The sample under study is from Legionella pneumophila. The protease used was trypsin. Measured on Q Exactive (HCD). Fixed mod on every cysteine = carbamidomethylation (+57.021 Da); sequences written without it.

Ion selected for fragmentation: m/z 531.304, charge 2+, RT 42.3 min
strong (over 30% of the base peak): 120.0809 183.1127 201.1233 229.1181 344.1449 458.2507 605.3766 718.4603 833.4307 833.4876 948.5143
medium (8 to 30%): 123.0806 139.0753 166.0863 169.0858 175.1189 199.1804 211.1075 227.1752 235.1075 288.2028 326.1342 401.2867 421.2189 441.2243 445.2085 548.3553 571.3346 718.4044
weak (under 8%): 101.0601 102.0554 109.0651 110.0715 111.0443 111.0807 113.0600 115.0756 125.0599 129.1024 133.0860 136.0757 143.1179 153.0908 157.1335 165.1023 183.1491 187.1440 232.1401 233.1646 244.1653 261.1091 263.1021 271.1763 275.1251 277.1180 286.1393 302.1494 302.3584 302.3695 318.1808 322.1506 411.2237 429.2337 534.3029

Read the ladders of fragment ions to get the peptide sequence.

With m/z 531.304 and charge 2+, the precursor has a neutral mass of 1060.593 Da.

The y-ion series, read from the C-terminus, with a start of 19.018 (water plus a proton):
y1 175.1189: +156.1011 = R
y2 288.2028: +113.0839 = L/I
y3 401.2867: +113.0839 = L/I
y4 548.3553: +147.0686 = F
y5 605.3766: +57.0213 = G
y6 718.4603: +113.0837 = L/I
y7 833.4876: +115.0273 = D
y8 948.5143: +115.0267 = D
From the last y ion up to MH+: 113.09 = L/I

From a start of one proton (1.007), the b ions read from the N-terminal end:
b2 229.1181: +228.1108 = perhaps D + L/I, or E + V, or M + P (order unknown)
b3 344.1449: +115.0268 = D

Matched peptide: LDDLGFILR. Calculated mass: 1060.592 Da. These steps cannot tell L from I.

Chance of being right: 0.99
Labelled peaks: {"120.0809": "immonium F", "175.1189": "y1", "199.1804": "int. IL-CO", "201.1233": "a2", "211.1075": "b2-H2O", "227.1752": "int. IL", "229.1181": "b2", "271.1763": "y2-NH3", "286.1393": "int. DLG", "288.2028": "y2", "318.1808": "int. LGF", "326.1342": "b3-H2O", "344.1449": "b3", "401.2867": "y3", "548.3553": "y4", "605.3766": "y5", "718.4603": "y6", "833.4876": "y7", "948.5143": "y8"}